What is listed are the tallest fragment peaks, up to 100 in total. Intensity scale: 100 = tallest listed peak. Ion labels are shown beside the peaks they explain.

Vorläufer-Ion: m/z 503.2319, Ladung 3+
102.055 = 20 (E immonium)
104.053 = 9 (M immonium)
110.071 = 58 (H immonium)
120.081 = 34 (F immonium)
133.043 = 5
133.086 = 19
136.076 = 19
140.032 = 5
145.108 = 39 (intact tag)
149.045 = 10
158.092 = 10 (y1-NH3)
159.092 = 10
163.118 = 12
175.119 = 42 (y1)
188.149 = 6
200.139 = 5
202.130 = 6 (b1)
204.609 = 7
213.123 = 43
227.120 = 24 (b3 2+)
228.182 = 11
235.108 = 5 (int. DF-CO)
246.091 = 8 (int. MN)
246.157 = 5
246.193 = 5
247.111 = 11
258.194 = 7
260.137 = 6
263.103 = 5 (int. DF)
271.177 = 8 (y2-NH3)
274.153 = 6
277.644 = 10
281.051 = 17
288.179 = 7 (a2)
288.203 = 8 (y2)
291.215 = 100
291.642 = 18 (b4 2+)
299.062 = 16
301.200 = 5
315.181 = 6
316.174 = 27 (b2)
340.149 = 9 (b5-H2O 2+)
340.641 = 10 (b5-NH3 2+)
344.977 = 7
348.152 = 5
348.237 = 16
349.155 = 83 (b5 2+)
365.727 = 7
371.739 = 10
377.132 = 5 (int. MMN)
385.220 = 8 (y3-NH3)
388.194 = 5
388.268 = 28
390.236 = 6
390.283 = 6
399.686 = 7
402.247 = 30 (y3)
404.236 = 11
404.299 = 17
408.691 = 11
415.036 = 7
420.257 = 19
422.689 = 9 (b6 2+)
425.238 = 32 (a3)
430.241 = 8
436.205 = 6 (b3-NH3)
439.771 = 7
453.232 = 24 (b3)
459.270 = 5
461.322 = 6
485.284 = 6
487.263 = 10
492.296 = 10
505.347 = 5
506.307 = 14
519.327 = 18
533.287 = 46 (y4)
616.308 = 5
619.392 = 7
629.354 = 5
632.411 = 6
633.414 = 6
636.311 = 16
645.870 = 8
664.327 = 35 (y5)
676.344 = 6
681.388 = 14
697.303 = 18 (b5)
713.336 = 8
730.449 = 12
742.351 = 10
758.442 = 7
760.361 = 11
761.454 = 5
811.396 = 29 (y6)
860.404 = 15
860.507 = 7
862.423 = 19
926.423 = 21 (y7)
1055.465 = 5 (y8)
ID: (itraq4)-GNHEDFMMNLR (99%)
Formula: C60[13C]3H98N19[15N]O19S2; Monoisotopic mass: 1506.6830 Da; Intensity explained: 48%; Cleavages seen: 10 of 10; Organism: Mus musculus; Neutral mass: 1506.674 Da; Order not shown by the fragments: none

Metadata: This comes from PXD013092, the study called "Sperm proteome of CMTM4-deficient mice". The sample was obtained from Mus musculus. Recorded for this sample: material: sperm; itraq mix: Cmtm4 knockout and wild type. Digestion of the proteins employed trypsin. Spectrometer: Q Exactive.